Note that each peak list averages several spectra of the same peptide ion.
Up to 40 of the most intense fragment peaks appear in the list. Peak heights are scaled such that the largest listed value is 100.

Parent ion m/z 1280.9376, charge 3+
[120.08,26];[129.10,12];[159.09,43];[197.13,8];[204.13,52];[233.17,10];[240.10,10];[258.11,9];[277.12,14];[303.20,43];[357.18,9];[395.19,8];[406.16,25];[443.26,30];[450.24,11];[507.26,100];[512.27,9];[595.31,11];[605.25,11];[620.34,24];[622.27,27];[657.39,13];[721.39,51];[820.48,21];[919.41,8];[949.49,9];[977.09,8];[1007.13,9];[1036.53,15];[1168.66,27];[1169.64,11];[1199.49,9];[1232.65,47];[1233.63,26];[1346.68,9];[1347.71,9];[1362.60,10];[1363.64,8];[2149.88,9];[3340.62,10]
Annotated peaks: y2 +GK at 204.13; y3 +V at 303.20; y4 +M[+15.9949] at 450.24; y5 +G at 507.26; y6 +I at 620.34; y7 +T at 721.39; y8 +V at 820.48; y9 +E at 949.49; y10 +S at 1036.53; y12 +PV at 1232.65; y13 +N[+0.9840] at 1347.71; b5 at 622.27; b8 +PEA at 919.41; b12 at 1362.60; y1-H2O at 129.10; y5-CH4SO at 443.26; y7-CH4SO at 657.39; y12-CH4SO at 1168.66; b5-NH3 at 605.25; internal PV at 197.13; internal EQ-H2O at 240.10; internal EQ at 258.11; internal FE at 277.12; internal EQV at 357.18; internal FEE at 406.16; internal PVSEV at 512.27; imm. F at 120.08; imm. W at 159.09
Putative peptide: FSLNC[+57.0215]PEANLSEWEQVIFEEAN[+0.9840]PVSEVTIGM[+15.9949]VGK (likely) / FSLNC[+57.0215]PEAN[+0.9840]LSEWEQVIFEEANPVSEVTIGM[+15.9949]VGK (long shot)
These differ only in where the modification sits.
Taxon: Escherichia coli

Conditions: The analysed material came from Escherichia coli. Frag. method: HCD.